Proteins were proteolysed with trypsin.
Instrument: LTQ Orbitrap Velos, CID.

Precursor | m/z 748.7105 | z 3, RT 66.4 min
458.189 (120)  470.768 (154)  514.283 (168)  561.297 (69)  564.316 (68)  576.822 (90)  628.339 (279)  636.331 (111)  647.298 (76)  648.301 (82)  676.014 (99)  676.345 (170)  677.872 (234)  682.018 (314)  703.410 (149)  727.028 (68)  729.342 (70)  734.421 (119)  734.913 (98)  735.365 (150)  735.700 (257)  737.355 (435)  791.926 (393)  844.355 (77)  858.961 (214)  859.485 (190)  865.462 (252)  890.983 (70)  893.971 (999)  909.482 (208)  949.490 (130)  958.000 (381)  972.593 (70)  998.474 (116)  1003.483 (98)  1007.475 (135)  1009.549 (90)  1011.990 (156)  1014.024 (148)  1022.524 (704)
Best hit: AEEQGFDLVEVSPTAKPPVCK - confident
Modified residues: none; Formula: C99H158N24O33S; Theoretical neutral mass: 2243.1144 Da; Mass error: -2.1 ppm; Explained intensity: 56%; Bonds covered: 10 of 20; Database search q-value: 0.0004; Order taken from the database: A1-E2, E10-V11, P13-K21
Fragment matches: 893.97 [y17^2+], 1022.52 [y19^2+], 791.93 [y15^2+], 958.00 [y18^2+], 682.02 [y19^3+], 628.34 [y12^2+], 865.46 [y16^2+], 677.87 [y13^2+], 514.28 [y10^2+], 470.77 [y9^2+], 949.49 [y18-NH3^2+], 458.19 [b4], 734.42 [y14^2+], 1009.55 [y10-H2O]